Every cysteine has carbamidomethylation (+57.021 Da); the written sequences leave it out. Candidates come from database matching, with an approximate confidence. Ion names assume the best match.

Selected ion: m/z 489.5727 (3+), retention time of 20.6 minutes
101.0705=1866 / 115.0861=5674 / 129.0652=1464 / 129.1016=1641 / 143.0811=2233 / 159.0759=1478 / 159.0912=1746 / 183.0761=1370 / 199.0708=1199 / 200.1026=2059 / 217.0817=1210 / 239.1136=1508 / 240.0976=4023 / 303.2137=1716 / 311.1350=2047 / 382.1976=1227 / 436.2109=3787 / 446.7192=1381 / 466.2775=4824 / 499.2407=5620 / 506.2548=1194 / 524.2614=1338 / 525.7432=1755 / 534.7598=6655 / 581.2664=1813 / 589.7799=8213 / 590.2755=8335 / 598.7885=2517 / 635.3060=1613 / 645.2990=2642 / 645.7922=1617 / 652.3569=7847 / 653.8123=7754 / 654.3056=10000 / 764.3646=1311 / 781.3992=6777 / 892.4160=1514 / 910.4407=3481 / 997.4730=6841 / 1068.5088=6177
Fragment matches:
* 303.2137 = y2 +RK
* 466.2775 = y3 +Y
* 652.3569 = y4 +W
* 781.3992 = y5 +E
* 910.4407 = y6 +E
* 997.4730 = y7 +S
* 499.2407 = y7++
* 1068.5088 = y8 +A
* 534.7598 = y8++
* 598.7885 = y9++ +Q
* 143.0811 = b2 +AA
* 129.1016 = y1-H2O
* 382.1976 = y5-H2O++
* 446.7192 = y6-H2O++
* 589.7799 = y9-H2O++
* 590.2755 = y9-NH3++
* 653.8123 = y10-H2O++
* 654.3056 = y10-NH3++
* 115.0861 = a2
* 159.0759 = int AS
* 199.0708 = int SE-H2O
* 200.1026 = int AQ
* 217.0817 = int SE
* 506.2548 = int WYR
* 101.0705 = Imm-Q
* 159.0912 = Imm-W
Peptide: AAQQASEEWYRK
Conf.: very strong
Mods: none
Chemical formula: C64H95N19O21
Precursor mass error: +0.9 ppm
Intensity explained: 80%
Bond coverage: 9 of 11
Order not shown by the fragments: R11-K12

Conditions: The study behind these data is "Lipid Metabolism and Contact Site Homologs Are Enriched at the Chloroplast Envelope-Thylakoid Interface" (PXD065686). The sample was sourced from Lathyrus oleraceus. Sample conditions: material: chloroplast membrane fraction; extract: sucrose gradient membrane fraction, in-gel tryptic digest. Proteins were digested with trypsin. Spectra were acquired on Orbitrap Eclipse.